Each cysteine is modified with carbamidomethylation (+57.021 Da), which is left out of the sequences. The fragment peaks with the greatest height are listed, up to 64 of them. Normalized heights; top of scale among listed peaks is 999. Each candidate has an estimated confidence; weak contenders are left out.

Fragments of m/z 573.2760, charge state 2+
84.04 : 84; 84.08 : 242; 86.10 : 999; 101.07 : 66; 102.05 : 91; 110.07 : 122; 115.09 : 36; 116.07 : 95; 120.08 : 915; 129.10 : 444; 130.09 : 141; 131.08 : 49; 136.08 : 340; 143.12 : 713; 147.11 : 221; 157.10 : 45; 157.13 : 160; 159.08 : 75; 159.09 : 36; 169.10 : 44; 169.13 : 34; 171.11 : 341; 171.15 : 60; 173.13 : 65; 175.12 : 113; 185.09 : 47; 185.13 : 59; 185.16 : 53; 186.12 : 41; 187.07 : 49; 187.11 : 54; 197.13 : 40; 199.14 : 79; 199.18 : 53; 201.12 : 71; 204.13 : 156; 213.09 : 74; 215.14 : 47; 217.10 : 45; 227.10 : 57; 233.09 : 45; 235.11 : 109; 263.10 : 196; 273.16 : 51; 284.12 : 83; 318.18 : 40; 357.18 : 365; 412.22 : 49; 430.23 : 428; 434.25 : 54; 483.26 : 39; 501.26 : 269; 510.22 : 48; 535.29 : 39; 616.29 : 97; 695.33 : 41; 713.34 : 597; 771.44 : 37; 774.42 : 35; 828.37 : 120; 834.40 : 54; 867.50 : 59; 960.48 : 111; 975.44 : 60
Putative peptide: GLFDPDAPEGK
Estimated confidence: confident
Modified residues: none
Chemical formula: C51H76N12O18
Mass error: -2.3 ppm
Matched intensity: 77%
Precursor neutral mass: 1144.537 Da
Residues the ladder does not order: G1-L2, P8-E9
Ion assignments: Imm-E-H2O at 84.04, Imm-K-NH3 at 84.08, Imm-L/I at 86.10, Imm-E at 102.05, Imm-F at 120.08, y1-H2O at 129.10, y1-NH3 at 130.09, a2 at 143.12, y1 at 147.11, DA-CO internal at 159.08, AP internal at 169.10, b2 at 171.11, DP-CO internal at 185.09, y2-H2O at 186.12, DA internal at 187.07, y2-NH3 at 187.11, y2 at 204.13, DP internal at 213.09, PE internal at 227.10, FD-CO internal at 235.11, FD internal at 263.10, PDA internal at 284.12, b3 at 318.18, y7²⁺ at 357.18, y4-H2O at 412.22, y4 at 430.23, y5-H2O at 483.26, y5 at 501.26, PDAPE internal at 510.22, y6 at 616.29, y7-H2O at 695.33, y7 at 713.34, y8 at 828.37, y9 at 975.44

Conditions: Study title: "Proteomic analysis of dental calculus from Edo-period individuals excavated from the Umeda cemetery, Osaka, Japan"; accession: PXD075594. Digestion of the proteins employed trypsin. Instrument: Q Exactive Plus; fragmentation: HCD.